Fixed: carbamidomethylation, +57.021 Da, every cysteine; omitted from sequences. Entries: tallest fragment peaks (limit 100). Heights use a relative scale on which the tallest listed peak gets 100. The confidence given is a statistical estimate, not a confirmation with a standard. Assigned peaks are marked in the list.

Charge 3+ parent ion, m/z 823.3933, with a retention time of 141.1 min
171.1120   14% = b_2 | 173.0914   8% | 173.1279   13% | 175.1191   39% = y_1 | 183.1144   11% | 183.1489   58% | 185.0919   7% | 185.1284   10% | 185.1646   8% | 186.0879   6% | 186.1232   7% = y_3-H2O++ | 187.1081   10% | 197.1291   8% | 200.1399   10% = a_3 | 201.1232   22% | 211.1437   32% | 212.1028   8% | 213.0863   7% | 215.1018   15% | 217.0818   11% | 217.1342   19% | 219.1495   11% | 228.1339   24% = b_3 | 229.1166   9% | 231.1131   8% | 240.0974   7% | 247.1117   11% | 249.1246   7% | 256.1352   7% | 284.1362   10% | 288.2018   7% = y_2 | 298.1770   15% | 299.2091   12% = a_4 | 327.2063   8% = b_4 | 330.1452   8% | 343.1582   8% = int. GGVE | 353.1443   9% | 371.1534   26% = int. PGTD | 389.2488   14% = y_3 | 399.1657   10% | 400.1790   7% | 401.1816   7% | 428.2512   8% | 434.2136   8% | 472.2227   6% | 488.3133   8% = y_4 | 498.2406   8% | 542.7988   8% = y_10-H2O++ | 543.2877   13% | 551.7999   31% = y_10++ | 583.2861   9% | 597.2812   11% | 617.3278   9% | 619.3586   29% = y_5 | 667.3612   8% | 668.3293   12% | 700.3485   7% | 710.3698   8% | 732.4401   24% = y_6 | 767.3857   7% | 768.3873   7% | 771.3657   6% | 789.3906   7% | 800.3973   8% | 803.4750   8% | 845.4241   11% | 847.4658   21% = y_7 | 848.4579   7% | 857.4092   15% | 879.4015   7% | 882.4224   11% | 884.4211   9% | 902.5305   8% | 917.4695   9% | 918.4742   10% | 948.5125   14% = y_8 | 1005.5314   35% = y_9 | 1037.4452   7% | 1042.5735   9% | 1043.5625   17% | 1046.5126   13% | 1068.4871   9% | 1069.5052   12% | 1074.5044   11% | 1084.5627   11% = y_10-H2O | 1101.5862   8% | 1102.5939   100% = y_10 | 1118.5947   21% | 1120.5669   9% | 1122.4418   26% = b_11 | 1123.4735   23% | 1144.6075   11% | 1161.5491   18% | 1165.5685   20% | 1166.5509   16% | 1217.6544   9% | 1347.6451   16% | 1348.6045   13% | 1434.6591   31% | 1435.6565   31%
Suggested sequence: LGGVESDSFDDPFPGTDIMVTIR
Match confidence: confident
Formula: C108H166N26O38S
Precursor mass error: +0.1 ppm
Bond coverage: 14 of 22
Protein match: GCN5-related N-acetyltransferase (Rmet_2776, Q1LJM7)
Observed mass: 2467.158 Da
Residues the ladder does not order: L1-G2, E5-D11, P12-F13

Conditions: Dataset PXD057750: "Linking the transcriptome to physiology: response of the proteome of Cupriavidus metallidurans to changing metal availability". This sample is of Cupriavidus metallidurans CH34 origin. Experimental condition: medium: Tris-buffered mineral salt medium with sodium gluconate. The digest was prepared with trypsin. Fragmentation: HCD; instrument: Orbitrap Exploris 480.